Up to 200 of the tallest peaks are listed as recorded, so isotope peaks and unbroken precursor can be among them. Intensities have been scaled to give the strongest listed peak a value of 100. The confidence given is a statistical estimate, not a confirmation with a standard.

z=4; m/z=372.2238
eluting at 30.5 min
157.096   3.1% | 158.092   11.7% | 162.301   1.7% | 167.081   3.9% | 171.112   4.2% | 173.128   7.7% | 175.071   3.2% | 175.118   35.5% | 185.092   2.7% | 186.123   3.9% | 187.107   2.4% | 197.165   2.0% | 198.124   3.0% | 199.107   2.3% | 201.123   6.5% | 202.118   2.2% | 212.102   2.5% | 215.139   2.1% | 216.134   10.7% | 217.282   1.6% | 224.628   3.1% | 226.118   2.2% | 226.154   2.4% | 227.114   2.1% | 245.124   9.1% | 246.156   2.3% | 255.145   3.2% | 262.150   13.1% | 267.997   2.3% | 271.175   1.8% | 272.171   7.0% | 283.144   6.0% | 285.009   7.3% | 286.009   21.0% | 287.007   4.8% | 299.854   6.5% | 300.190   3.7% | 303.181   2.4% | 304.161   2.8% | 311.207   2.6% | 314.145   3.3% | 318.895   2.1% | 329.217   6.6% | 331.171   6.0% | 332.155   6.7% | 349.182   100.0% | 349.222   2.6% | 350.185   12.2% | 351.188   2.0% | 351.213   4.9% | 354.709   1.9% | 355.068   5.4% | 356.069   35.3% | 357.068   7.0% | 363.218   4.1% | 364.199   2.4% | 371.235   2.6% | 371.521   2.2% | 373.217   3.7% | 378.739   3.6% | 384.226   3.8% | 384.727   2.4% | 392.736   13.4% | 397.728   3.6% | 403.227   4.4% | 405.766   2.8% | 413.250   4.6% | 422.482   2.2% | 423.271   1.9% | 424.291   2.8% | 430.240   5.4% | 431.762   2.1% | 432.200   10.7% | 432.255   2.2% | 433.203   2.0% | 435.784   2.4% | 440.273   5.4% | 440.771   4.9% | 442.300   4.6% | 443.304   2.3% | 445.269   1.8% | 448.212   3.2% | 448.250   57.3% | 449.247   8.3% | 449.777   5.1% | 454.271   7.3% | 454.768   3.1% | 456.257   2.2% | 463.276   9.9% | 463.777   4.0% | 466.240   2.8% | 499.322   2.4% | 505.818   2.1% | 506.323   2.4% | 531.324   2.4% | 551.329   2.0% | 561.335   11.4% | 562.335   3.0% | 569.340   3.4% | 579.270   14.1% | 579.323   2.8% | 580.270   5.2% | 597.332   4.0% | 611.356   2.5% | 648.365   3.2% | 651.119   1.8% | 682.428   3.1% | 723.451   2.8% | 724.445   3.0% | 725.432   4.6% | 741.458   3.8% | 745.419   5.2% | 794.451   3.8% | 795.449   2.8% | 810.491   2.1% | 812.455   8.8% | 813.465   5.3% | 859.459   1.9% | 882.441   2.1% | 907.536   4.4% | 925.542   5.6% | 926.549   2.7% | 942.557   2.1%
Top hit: LSKIGKNPSIVSSR (confidence 99%)
PTMs: none | Formula: C64H116N20O20 | Calculated monoisotopic mass: 1484.8675 Da | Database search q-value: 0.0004
Fragment annotation: 157.096 [internal-PS-CO]; 158.092 [y1-NH3]; 167.081 [internal-PS-H2O]; 171.112 [internal-IG]; 173.128 [a2]; 175.071 [internal-SS]; 175.118 [y1]; 185.092 [internal-PS]; 186.123 [internal-GK]; 187.107 [internal-VS]; 198.124 [internal-SK-H2O]; 201.123 [b2]; 212.102 [internal-NP]; 216.134 [internal-SK]; 224.628 [y4^2]; 245.124 [y2-NH3]; 262.150 [y2]; 300.190 [internal-SIV]; 311.207 [b3-H2O]; 329.217 [b3]; 331.171 [y3-H2O]; 332.155 [y3-NH3]; 349.182 [y3]; 350.185 [y3 iso1]; 351.188 [y3 iso2]; 413.250 [internal-IGKN]; 424.291 [b4-H2O]; 430.240 [y4-H2O]; 442.300 [b4]; 443.304 [b4 iso1]; 448.250 [y4]; 454.271 [b9-H2O^2]; 463.276 [b9^2]; 463.777 [b9^2 iso1]; 499.322 [b5]; 561.335 [y5]; 562.335 [y5 iso1]; 648.365 [y6]; 723.451 [b7-H2O]; 741.458 [b7]; 745.419 [y7]; 859.459 [y8]; 907.536 [b9-H2O]; 925.542 [b9]; 926.549 [b9 iso1]

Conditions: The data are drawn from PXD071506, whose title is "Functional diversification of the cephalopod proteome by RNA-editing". The study's record names Homo sapiens and Doryteuthis pealeii. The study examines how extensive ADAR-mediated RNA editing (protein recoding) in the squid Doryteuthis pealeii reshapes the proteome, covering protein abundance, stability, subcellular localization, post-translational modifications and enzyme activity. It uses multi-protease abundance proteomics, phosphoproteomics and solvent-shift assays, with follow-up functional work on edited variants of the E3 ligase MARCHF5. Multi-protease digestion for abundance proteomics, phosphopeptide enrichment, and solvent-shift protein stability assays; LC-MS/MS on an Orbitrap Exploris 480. Protease for the digest: trypsin. Instrument = Orbitrap Exploris 480; fragmentation = HCD.